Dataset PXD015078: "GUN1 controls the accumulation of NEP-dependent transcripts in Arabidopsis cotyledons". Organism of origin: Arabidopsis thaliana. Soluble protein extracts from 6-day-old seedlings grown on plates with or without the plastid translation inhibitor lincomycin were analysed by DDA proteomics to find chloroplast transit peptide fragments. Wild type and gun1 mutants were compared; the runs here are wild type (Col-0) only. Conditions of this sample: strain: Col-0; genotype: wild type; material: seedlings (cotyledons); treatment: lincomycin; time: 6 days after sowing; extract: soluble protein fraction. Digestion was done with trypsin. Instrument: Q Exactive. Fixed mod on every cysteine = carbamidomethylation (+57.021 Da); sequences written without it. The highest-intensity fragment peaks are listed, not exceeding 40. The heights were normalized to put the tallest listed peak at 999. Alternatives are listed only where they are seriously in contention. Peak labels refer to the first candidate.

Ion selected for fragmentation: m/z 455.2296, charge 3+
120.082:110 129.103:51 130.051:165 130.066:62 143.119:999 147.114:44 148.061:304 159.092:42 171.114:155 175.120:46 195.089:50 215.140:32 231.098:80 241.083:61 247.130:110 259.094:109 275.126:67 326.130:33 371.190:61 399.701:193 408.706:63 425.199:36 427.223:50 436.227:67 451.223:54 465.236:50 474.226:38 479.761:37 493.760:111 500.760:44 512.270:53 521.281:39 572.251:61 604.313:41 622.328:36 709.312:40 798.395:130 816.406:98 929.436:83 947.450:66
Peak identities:
148.061 y1
247.130 y2
572.251 y5
709.312 y6
171.114 b2
493.760 b9(2+)
130.051 y1-H2O
143.119 a2
195.089 internal-HG
231.098 internal-EE-CO
241.083 internal-EE-H2O
259.094 internal-EE
275.126 internal-HH
326.130 internal-HGM
425.199 internal-HGMV
Proposed peptides:
1. GIEELLHHGMVE 99%
Mods: none
Calculated monoisotopic mass: 1362.6602 Da
Backbone bonds with an ion: 6 of 11
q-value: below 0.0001
Order not fixed by the main ion series: G1-I2, E3-L6, H8-G9